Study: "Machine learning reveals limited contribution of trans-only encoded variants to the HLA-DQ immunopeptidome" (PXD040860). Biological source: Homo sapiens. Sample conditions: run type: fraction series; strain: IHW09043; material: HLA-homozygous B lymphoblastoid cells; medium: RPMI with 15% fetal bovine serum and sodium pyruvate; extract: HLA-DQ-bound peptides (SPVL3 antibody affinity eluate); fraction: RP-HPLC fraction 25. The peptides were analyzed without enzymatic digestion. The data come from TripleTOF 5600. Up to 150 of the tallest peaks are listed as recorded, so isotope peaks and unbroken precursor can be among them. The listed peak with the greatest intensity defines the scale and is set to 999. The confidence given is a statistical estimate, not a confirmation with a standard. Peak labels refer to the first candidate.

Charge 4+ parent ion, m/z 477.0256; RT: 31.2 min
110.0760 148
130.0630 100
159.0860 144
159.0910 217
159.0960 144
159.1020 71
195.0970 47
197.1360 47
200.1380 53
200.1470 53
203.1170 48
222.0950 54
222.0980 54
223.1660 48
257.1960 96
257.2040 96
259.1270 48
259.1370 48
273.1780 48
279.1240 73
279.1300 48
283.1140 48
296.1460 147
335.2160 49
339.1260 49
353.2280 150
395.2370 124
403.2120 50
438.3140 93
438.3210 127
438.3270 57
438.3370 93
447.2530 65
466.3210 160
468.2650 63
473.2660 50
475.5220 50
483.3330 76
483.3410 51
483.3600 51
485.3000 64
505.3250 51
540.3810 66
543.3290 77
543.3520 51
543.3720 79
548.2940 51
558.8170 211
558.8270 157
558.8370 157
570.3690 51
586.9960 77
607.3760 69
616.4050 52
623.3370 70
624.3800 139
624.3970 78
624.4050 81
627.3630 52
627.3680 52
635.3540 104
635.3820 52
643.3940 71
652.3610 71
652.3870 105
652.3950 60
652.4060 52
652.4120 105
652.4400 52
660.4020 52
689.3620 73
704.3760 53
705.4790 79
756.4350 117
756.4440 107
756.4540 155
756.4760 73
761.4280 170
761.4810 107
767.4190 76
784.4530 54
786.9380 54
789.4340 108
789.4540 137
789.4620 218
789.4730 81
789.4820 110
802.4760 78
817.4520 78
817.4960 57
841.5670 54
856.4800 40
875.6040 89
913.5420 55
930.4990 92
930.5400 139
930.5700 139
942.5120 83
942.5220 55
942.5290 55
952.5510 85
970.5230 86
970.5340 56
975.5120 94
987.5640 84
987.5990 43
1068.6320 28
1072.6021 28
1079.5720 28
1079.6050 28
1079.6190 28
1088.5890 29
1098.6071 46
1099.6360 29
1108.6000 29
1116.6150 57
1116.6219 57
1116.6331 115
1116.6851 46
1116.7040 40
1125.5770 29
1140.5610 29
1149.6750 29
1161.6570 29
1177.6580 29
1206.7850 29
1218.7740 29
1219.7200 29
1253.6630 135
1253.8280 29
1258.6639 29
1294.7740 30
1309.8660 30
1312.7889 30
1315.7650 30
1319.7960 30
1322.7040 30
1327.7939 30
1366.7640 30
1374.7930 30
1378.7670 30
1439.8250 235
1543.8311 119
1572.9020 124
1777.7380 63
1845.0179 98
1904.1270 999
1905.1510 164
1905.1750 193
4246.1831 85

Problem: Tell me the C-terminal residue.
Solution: Lysine, symbol K.

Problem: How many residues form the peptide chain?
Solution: 15 residues.

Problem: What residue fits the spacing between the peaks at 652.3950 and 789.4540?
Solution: With a residue mass of 137.0589, histidine (H) matches the gap of 137.0590.

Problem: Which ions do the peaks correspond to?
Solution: 447.2530: y4; 548.2940: y5; 704.3760: y6; 817.4520: y7; 930.5400: y8; 1116.6331: y9; 558.8170: y9++; 1253.6630: y10; 627.3630: y10++; 1439.8250: y11; 353.2280: b3; 466.3210: b4; 652.3950: b5; 789.4540: b6; 395.2370: b6++; 975.5120: b7; 1088.5890: b8; 1572.9020: b13; 786.9380: b13++; 586.9960: b14+++; 913.5420: y8-NH3; 1098.6071: y9-H2O; 1099.6360: y9-NH3; 335.2160: b3-H2O; 635.3540: b5-NH3; 438.3210: a4; 624.3970: a5; 159.0910: W immonium

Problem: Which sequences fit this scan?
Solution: RPVLWHWLLRTGGWK - 0.99

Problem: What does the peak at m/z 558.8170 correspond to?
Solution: The signal at m/z 558.8170 corresponds to y9++, namely the last 9 residues (WLLRTGGWK), charge 2+.

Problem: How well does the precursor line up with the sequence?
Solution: Calculated m/z: 477.0244; error: +2.5 ppm.

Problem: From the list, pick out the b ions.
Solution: b3, b4, b5, b6, b7, b8, b13 and b14.

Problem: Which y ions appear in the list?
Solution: y4, y5, y6, y7, y8, y9, y10 and y11.